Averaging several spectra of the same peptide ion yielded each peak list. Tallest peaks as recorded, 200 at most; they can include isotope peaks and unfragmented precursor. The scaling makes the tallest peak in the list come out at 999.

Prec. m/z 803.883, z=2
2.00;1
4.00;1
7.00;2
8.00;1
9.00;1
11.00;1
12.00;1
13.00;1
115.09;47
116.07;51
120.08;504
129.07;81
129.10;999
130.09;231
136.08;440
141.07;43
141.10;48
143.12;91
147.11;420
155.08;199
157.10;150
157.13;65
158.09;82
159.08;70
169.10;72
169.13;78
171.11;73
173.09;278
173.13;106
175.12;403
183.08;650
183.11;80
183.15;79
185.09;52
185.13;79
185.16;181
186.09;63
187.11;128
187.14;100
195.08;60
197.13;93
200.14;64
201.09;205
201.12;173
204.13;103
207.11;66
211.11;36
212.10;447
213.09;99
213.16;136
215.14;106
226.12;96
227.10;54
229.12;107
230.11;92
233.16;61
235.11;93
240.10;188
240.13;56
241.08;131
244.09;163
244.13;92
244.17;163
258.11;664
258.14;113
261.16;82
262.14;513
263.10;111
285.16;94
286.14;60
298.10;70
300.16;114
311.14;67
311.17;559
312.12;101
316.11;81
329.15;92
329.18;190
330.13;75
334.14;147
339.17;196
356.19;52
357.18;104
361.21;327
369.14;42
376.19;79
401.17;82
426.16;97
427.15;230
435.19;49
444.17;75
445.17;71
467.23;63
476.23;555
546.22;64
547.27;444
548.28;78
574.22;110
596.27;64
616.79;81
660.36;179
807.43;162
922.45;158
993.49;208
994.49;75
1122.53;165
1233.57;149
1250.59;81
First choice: EAGVQEADFLAN(deam)VDK
ID confidence: high, 99%
Also possible: none found
Chemical formula: C69H107N17O27
Theoretical neutral mass: 1605.7522 Da
Share of listed intensity explained: 62%
Bonds covered: 13 of 14
Source protein: Bifunctional aldehyde-alcohol dehydrogenase AdhE (adhE, P0A9Q7)
Protein positions: 817-831
Organism: Escherichia coli
Order not fixed by the main ion series: E1-A2
Ion assignments: 120.08 is F immonium | 129.07 is int AG | 129.10 is y1-H2O | 130.09 is y1-NH3 | 147.11 is y1 | 157.10 is int GV | 157.13 is int LA-CO | 173.09 is a2 | 183.08 is b2-H2O | 185.13 is int LA | 201.09 is b2 | 230.11 is a3 | 233.16 is int FL-CO | 235.11 is int DF-CO | 240.10 is b3-H2O | 244.13 is y2-H2O | 258.11 is b3 | 261.16 is int FL | 262.14 is y2 | 263.10 is int DF | 285.16 is int GVQ | 286.14 is int AN(deam)V | 298.10 is int EAD-H2O | 300.16 is int LAN(deam) | 311.14 is int QEA-H2O | 316.11 is int EAD | 329.15 is int QEA | 329.18 is a4 | 330.13 is int N(deam)VD | 334.14 is int ADF | 339.17 is b4-H2O | 356.19 is int AGVQ | 357.18 is b4 | 361.21 is y3 | 376.19 is int DFL | 401.17 is int AN(deam)VD | 444.17 is int QEAD | 467.23 is b5-H2O | 476.23 is y4 | 547.27 is y5 | 548.28 is y5 M+1 | 596.27 is b6-H2O | 616.79 is y11-H2O++ | 660.36 is y6 | 807.43 is y7 | 922.45 is y8 | 993.49 is y9 | 994.49 is y9 M+1 | 1122.53 is y10 | 1233.57 is y11-NH3 | 1250.59 is y11

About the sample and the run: Biological source: Escherichia coli. How were the ions fragmented? By HCD.